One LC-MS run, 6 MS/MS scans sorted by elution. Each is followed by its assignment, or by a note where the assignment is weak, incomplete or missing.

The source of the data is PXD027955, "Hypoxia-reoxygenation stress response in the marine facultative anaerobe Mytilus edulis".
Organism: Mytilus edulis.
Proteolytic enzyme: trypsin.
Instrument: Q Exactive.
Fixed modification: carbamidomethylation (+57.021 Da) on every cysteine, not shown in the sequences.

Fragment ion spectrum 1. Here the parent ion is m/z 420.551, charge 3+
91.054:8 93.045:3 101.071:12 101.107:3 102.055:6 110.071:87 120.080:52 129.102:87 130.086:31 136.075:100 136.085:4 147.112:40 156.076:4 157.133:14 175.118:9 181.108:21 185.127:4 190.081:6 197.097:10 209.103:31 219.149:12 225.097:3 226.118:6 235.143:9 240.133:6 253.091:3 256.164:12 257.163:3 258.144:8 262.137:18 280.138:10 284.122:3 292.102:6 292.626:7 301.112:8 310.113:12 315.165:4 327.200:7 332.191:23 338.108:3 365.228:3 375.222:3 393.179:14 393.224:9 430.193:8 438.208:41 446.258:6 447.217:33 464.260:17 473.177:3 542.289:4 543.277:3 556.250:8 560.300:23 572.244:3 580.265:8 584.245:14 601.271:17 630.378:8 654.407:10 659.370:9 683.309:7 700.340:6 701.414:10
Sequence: KGDHYVLN[Deamidated]GQK (prob. 99%)
Labelled peaks: 136.075 -> imm Y | 110.071 -> imm H | 129.102 -> y1-H2O+ | 438.208 -> b4+ | 147.112 -> y1+ | 447.217 -> y4+ | 130.086 -> y1-NH3+ | 332.191 -> y3+ | 560.300 -> y5+ | 601.271 -> b5+ | 584.245 -> b5-NH3+ | 101.071 -> imm Q | 310.113 -> internal GDH | 659.370 -> y6+ | 258.144 -> y2-NH3+ | 430.193 -> y4-NH3+ | 301.112 -> internal N[Deamidated]GQ | 292.626 -> b5-NH3++ | 683.309 -> b6-NH3+ | 700.340 -> b6+ | 315.165 -> y3-NH3+ | 284.122 -> b3-NH3+ | 225.097 -> internal DH-CO | 253.091 -> internal DH | 543.277 -> y5-NH3+ | 101.107 -> a1+ | 473.177 -> internal GDHY

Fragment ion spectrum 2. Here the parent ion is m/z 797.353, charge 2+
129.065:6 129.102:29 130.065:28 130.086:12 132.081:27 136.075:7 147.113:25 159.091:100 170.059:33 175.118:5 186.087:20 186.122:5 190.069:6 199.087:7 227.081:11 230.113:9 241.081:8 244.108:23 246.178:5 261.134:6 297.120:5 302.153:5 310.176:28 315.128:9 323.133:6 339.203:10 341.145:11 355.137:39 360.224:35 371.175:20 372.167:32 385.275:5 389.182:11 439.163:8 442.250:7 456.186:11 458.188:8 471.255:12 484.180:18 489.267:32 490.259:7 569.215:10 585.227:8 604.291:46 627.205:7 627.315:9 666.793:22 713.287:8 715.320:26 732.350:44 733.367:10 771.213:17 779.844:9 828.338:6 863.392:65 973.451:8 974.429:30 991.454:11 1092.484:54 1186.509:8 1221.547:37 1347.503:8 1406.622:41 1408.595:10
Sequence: WGQETQMQDENVK at M+1 (prob. 99%)
Labelled peaks: 159.091 -> imm W | 863.392 -> y7+ | 1092.484 -> y9+ | 604.291 -> y5+ | 732.350 -> y6+ | 1406.622 -> y12+ | 355.137 -> b3-NH3+ | 1221.547 -> y10+ | 360.224 -> y3+ | 372.167 -> b3+ | 489.267 -> y4+ | 974.429 -> y8-NH3+ | 129.102 -> y1-H2O+ | 715.320 -> y6-NH3+ | 147.113 -> y1+ | 244.108 -> b2+ | 666.793 -> y11-NH3++ | 186.087 -> internal GQ | 484.180 -> b4-NH3+ | 471.255 -> y4-H2O+ | 130.086 -> y1-NH3+ | 991.454 -> y8+ | 315.128 -> internal GQE | 230.113 -> internal TQ | 458.188 -> internal DENV | 585.227 -> b5-NH3+ | 1347.503 -> b11+ | 713.287 -> b6-NH3+ | 973.451 -> y8-H2O+ | 246.178 -> y2+ | 297.120 -> internal GQE-H2O

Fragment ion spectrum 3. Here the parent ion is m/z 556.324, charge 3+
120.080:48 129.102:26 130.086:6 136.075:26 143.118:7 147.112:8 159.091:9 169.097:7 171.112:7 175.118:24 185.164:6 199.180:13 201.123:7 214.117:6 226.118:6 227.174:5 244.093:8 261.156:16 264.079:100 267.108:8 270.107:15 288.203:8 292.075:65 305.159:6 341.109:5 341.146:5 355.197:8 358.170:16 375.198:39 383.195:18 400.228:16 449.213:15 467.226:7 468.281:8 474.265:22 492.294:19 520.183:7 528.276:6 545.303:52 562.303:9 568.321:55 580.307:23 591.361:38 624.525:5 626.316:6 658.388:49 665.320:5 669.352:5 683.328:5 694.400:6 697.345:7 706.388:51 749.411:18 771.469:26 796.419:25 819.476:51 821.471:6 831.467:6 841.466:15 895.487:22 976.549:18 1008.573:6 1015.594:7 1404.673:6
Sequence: none found

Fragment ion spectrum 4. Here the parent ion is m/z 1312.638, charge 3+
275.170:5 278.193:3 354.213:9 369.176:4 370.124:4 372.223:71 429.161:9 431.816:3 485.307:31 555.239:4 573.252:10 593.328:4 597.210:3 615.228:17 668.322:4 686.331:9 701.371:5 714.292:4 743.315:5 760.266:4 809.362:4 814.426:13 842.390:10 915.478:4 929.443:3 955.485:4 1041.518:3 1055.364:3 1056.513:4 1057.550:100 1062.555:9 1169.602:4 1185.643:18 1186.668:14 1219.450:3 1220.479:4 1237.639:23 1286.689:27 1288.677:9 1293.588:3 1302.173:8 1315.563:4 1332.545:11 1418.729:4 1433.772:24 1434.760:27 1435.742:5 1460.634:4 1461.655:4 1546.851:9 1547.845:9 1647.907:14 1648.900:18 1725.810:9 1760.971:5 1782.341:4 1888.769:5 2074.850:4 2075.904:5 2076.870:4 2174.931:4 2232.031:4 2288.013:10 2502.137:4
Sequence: GEGEEEEETTQLKPSEDADVITLFTKPTGTTDLPAGK at M+2 (prob. 90%)
Labelled peaks: 1057.550 -> y11+ | 372.223 -> y4+ | 485.307 -> y5+ | 1286.689 -> y13+ | 1433.772 -> y14+ | 1237.639 -> y24++ | 1185.643 -> y12+ | 1648.900 -> y16+ iso1 | 615.228 -> internal PSEDAD | 1647.907 -> y16+ | 1332.545 -> b12+ | 573.252 -> internal PTGTTD | 354.213 -> y4-H2O+ | 1547.845 -> y15+ iso1 | 429.161 -> internal PSED | 1546.851 -> y15+ | 701.371 -> y7+ | 1760.971 -> y17+ | 275.170 -> y3+ | 1888.769 -> b17+ | 1460.634 -> b13+ | 2074.850 -> b19+ | 593.328 -> y12++ | 760.266 -> b7+ | 1219.450 -> b11+

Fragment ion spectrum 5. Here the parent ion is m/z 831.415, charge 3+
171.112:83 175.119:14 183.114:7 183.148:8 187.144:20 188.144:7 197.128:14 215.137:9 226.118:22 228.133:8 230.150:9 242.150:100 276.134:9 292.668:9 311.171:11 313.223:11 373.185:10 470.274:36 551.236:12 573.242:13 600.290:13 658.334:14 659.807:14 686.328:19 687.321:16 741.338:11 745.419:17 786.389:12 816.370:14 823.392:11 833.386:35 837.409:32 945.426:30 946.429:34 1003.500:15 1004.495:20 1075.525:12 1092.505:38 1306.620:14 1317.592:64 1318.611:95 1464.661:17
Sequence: VAAVSFSNHLFPQFGFNDYTTK at M+2 (prob. 85%)
Labelled peaks: 242.150 -> b3+ | 171.112 -> b2+ | 1317.592 -> y11+ | 1092.505 -> y9+ | 946.429 -> y8+ iso1 | 945.426 -> y8+ | 1464.661 -> y12+ | 741.338 -> y6+ | 373.185 -> internal FPQ | 230.150 -> y2-H2O+

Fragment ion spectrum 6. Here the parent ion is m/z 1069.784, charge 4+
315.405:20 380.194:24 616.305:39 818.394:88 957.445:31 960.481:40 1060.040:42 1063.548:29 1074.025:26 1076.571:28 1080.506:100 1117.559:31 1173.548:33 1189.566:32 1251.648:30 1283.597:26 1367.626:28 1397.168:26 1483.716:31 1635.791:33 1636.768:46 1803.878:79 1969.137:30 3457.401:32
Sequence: LGPNAYPFFFELPPNAPASVTLQPAPGDTGKPCGVDYELK at M+1 (prob. 45%); or LGPNAYPFFFELPPNAPASVTLQ[Deamidated]PAPGDTGKPCGVDYELK (prob. 10%)
Deamidation and a 13C precursor both add about 1 Da.
Labelled peaks (best match): 1080.506 -> y9+ | 818.394 -> y15++ | 1803.878 -> y17+ | 960.481 -> y28+++ | 616.305 -> b6+ | 1635.791 -> y15+ | 957.445 -> y18-H2O++ | 1283.597 -> b11+ | 380.194 -> internal PPNA